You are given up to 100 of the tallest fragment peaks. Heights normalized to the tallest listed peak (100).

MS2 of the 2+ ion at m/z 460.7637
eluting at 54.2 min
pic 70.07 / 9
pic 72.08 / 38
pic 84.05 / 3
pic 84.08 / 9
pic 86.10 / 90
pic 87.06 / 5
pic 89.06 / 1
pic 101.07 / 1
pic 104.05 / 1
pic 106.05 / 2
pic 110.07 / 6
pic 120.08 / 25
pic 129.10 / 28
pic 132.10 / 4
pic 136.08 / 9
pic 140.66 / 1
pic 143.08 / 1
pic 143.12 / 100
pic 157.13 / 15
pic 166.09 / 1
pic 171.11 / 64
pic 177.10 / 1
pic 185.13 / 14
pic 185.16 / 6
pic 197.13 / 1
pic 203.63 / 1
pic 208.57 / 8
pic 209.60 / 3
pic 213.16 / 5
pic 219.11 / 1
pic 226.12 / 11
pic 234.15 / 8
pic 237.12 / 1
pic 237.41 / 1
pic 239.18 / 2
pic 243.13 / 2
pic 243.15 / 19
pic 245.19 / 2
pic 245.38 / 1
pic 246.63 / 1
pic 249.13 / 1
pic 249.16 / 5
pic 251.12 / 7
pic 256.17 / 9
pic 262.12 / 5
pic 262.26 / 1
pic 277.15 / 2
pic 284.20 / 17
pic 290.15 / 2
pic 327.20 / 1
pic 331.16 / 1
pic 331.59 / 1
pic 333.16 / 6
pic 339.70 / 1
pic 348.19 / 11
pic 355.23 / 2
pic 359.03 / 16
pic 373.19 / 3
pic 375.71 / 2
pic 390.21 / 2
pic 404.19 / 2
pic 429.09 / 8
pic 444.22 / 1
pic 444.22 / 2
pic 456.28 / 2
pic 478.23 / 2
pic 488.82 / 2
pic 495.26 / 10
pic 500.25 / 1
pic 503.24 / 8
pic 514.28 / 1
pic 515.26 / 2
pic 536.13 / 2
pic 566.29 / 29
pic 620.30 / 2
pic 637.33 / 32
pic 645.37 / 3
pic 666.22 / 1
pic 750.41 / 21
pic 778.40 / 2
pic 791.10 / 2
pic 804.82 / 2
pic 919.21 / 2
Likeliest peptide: AVLAAFNKS, 99%
Mass error: +0.1 ppm
Intensity explained: 76%
Taxon: Homo sapiens
Order taken from the database: A1-V2
Fragment assignments:
72.08: immonium V
84.08: immonium K-NH3
86.10: immonium L/I
87.06: immonium N
106.05: y1
120.08: immonium F
143.08: int(AA)
143.12: a2
157.13: int(LA-CO)
171.11: b2
185.13: int(LA)
185.16: int(VL-CO)
213.16: int(VL)
219.11: int(AF)
234.15: y2
243.15: int(NK)
256.17: int(LAA)
262.12: int(FN)
284.20: b3
290.15: int(AAF)
331.16: y3-NH3
333.16: int(AFN)
348.19: y3
355.23: b4
375.71: y7²⁺
390.21: int(FNK)
404.19: int(AAFN)
478.23: y4-NH3
495.26: y4
566.29: y5
620.30: y6-NH3
637.33: y6
750.41: y7

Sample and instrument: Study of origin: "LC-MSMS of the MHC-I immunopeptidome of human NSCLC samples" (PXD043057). Organism(s): Homo sapiens. Recorded for this sample: material: lung tumor tissue; clinical group: non-small cell lung carcinoma; extract: MHC class I immunoprecipitation (W6/32), eluted peptides. Sample preparation did not include digestion with a protease. Spectrometer: orbitrap.